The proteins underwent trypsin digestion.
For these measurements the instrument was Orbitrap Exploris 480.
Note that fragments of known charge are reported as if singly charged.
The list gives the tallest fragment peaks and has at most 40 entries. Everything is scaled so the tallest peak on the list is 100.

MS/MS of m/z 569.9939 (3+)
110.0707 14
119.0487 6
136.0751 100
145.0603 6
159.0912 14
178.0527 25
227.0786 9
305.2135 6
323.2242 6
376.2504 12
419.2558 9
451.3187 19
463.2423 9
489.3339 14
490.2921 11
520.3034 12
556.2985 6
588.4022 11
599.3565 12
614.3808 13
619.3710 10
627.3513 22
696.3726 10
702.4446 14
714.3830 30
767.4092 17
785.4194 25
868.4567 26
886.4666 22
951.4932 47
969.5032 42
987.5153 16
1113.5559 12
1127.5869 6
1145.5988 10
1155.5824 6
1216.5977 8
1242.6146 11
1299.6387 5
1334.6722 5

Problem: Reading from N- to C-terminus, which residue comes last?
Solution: Lysine (K).

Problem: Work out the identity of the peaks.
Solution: {"136.08": "imm Y", "451.32": "y_1", "614.38": "y_2", "520.30": "b_2", "619.37": "b_3", "419.26": "b_1", "305.21": "cleaved tag"}

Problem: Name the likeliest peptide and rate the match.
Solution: [+304.2071]-NTVTQM[+15.9949]VYK[+304.2071]
Match confidence: 95%

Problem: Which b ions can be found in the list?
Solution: b1, b2 and b3.

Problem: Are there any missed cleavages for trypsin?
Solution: No site was missed.